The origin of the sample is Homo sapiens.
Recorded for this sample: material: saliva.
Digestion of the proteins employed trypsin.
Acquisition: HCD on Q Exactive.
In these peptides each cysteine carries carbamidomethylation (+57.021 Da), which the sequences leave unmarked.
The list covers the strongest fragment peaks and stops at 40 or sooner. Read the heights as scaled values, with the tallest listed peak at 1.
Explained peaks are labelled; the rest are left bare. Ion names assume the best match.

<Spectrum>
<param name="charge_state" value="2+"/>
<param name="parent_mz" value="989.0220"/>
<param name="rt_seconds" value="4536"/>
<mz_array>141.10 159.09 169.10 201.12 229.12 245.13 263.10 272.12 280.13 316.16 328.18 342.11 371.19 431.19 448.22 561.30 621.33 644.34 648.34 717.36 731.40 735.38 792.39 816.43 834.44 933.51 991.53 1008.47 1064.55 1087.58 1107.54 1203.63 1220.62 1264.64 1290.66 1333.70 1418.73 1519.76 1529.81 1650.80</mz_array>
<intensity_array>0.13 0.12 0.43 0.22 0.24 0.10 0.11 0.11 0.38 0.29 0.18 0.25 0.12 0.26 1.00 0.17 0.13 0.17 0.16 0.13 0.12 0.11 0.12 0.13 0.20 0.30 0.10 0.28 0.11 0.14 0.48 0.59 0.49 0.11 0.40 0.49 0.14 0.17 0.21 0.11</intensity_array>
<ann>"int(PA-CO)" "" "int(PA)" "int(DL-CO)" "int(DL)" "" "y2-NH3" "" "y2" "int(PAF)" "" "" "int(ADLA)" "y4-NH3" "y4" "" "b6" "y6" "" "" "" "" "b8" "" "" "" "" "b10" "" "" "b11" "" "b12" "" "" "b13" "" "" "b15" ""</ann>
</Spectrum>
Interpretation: HIADLAGNSEVILPVPAFN - 90%
Modified residues: none | Precursor error: -3.7 ppm | Backbone bonds with an ion: 8 of 18 | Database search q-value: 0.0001 | Measured neutral mass: 1976.029 Da | Cleavage: one end was not made by the enzyme | Stretches of unproven order: H1-A6, G7-N8, S9-E10, P14-V15, P16-A17, F18-N19